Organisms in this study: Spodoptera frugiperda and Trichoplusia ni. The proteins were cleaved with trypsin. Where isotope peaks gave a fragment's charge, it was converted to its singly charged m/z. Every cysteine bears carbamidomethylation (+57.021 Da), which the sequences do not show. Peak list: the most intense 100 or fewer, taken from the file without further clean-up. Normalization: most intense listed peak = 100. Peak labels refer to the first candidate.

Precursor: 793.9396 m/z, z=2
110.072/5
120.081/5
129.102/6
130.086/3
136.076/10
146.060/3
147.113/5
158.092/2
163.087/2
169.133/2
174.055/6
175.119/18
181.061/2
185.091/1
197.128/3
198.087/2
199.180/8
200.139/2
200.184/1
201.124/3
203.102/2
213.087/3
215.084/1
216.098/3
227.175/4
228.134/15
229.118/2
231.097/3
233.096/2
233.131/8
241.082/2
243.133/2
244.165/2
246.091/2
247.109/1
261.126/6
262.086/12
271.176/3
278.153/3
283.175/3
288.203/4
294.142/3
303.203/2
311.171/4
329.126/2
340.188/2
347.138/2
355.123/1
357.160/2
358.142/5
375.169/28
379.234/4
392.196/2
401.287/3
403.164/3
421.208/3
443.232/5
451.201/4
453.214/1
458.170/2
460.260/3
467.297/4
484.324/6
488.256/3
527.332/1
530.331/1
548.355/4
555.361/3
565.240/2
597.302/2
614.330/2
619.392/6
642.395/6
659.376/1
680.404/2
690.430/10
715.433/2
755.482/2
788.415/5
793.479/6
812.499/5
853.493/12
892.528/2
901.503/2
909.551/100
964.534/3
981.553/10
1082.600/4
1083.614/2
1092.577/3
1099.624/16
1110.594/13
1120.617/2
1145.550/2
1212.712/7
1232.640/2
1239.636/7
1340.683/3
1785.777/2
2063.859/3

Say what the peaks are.
- 158.09: y1-NH3
- 169.13: int. PV-CO
- 175.12: y1
- 197.13: int. PV
- 200.14: a2
- 201.12: int. LS
- 228.13: b2
- 233.13: int. M[+15.9949]L-CO
- 261.13: int. M[+15.9949]L
- 262.09: int. NM[+15.9949]
- 271.18: y2-NH3
- 288.20: y2
- 311.17: b3-CH4SO
- 357.16: b3-H2O
- 358.14: b3-NH3
- 375.17: b3
- 451.20: int. M[+15.9949]LW[+3.9949]
- 460.26: a4
- 467.30: y4-NH3
- 484.32: y4
- 488.26: b4
- 555.36: y5
- 565.24: int. NM[+15.9949]LW[+3.9949]
- 614.33: b5-CH4SO
- 642.40: y6
- 755.48: y7
- 812.50: y8
- 892.53: y9-NH3
- 909.55: y9
- 1082.60: y10-NH3
- 1099.62: y10
- 1212.71: y11

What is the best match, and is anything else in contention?
INM[+15.9949]LW[+3.9949]PGLSAPVIR
Chance of being right: 90%

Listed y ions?
y1, y2, y4, y5, y6, y7, y8, y9, y10 and y11.

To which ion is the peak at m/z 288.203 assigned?
m/z 288.203 is identified as y2, representing the last 2 residues (IR), charge 1+.

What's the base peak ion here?
That peak, m/z 909.551, is y9: the last 9 residues (PGLSAPVIR), charge 1+.

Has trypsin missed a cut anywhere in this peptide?
No site was missed.